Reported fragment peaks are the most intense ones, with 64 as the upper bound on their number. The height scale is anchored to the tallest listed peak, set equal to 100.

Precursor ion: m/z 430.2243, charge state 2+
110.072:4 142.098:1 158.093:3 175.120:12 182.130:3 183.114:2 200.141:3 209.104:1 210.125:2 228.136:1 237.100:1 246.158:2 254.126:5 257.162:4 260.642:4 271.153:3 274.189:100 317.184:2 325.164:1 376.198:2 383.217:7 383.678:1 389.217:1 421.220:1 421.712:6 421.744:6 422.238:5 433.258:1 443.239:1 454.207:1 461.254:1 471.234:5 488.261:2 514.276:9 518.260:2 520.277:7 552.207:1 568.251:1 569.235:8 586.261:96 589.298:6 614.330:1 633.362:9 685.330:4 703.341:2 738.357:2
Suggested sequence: NRAEDVR (confidence 0.99)
PTMs: none
Molecular formula: C33H58N14O13
Calculated monoisotopic mass: 858.4308 Da
Backbone bonds with an ion: 5 of 6
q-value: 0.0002
Source protein: Acetyltransferase protein (RHE_CH00751, Q2KC71)
Position in protein: 124-130
Taxon: Rhizobium etli
Ions assigned:
175.120  y1
274.189  y2
389.217  y3
518.260  y4
589.298  y5
271.153  b2
471.234  b4
586.261  b5
685.330  b6
158.093  y1-NH3
257.162  y2-NH3
254.126  b2-NH3
325.164  b3-NH3
454.207  b4-NH3
568.251  b5-H2O
569.235  b5-NH3
443.239  a4
421.220  precursor-H2O++
421.712  precursor-NH3++

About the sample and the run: Origin (species): Rhizobium etli CFN 42. Cleavage enzyme: trypsin. Tandem mass spectra were obtained on LTQ by means of HCD fragmentation.